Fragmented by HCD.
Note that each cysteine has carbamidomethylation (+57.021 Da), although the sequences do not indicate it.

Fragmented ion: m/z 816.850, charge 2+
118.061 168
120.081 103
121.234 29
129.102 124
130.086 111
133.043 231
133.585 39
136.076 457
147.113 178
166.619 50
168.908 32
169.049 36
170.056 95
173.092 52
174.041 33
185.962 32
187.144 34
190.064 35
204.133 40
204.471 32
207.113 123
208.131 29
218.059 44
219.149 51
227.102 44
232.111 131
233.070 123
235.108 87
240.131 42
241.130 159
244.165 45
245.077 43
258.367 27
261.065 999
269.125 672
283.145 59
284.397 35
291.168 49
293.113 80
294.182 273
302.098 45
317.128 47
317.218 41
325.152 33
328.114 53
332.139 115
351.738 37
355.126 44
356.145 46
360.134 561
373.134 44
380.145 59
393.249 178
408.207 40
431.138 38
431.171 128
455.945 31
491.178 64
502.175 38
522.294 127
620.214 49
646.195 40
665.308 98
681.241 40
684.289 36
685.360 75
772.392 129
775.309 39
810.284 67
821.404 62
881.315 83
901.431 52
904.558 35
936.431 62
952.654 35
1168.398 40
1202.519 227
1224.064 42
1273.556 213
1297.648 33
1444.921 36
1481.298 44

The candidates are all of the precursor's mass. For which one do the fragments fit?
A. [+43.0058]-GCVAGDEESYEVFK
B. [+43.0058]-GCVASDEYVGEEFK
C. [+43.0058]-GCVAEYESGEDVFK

Pick A, [+43.0058]-GCVAGDEESYEVFK.

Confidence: almost certain, 99%
Assigned peaks: 261.07 [b2]; 360.13 [b3]; 136.08 [Imm-Y]; 294.18 [y2]; 133.04 [Imm-C(cam)]; 1202.52 [y10]; 1273.56 [y11]; 147.11 [y1]; 393.25 [y3]; 772.39 [y6]; 431.17 [b4]; 522.29 [y4]; 129.10 [y1-H2O]; 233.07 [a2]; 332.14 [a3]; 130.09 [y1-NH3]; 120.08 [Imm-F]; 293.11 [int YE]; 685.36 [y5]; 380.15 [int ESY]; 901.43 [y7]; 302.10 [int GDE]; 373.13 [int AGDE]; 245.08 [int DE]; 431.14 [int GDEE]